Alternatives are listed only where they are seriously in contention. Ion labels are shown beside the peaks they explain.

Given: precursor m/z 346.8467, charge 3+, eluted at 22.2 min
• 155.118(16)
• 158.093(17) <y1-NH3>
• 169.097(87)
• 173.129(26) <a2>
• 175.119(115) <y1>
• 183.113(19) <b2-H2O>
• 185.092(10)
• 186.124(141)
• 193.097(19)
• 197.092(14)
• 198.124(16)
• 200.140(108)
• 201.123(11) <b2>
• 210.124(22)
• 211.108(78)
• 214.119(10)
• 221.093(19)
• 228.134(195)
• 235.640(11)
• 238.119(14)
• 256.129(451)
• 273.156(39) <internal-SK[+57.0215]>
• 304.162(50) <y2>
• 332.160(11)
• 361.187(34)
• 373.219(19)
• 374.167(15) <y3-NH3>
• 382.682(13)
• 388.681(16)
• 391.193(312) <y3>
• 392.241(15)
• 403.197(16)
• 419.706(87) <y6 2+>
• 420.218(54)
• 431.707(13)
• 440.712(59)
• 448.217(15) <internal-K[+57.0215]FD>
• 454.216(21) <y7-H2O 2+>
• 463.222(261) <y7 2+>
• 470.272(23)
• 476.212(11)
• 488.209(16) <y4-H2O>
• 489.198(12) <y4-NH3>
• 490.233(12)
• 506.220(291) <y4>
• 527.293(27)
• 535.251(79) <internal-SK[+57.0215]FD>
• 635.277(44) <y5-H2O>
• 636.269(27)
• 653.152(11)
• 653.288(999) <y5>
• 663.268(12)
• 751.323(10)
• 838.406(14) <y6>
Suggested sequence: LSK[+57.0215]FDSER
Estimated confidence: 90%
Other candidates: none close
Formula: C44H71N13O16 | Calculated mass: 1037.5142 Da | Share of listed intensity explained: 61% | Source protein: AP-2 complex subunit mu (Ap2m1, P84092) | Observed mass: 1037.518 Da | Residues the ladder does not order: none

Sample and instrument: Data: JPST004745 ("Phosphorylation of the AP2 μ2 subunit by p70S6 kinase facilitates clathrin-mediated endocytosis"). In terms of species, the sample is from Rattus rattus. The protease used was trypsin. Acquisition: HCD on LTQ Orbitrap Elite.